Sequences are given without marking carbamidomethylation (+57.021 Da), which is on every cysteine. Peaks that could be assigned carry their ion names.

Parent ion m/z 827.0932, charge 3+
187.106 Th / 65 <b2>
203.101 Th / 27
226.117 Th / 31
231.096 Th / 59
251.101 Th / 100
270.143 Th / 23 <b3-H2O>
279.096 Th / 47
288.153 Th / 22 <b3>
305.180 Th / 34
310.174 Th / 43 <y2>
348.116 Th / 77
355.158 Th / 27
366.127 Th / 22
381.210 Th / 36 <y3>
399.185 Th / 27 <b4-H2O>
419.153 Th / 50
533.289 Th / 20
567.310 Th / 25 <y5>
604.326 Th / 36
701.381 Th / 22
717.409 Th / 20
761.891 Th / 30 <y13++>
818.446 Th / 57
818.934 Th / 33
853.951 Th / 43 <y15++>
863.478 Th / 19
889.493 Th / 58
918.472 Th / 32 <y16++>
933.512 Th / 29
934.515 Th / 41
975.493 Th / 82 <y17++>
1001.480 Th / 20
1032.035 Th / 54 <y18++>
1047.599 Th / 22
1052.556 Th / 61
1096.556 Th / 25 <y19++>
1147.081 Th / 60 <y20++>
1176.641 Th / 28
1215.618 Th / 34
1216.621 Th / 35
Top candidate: SVTELNEALSNEERNLLSVAYK
ID confidence: high
Modified residues: none; Calculated mass: 2478.2602 Da; Mass error: -1.0 ppm; Explained intensity: 36%; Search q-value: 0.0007; From protein: Tyrosine 3-monooxygenase/tryptophan 5-monooxygenase activation protein gamma (YWHAG, A0A671TRQ4)

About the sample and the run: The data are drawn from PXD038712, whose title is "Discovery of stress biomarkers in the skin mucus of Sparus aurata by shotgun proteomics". The sample is from Sparus aurata. Sample details: material: skin mucus; treatment: hypoxia. The sample was digested using trypsin. The spectra were recorded on Q Exactive.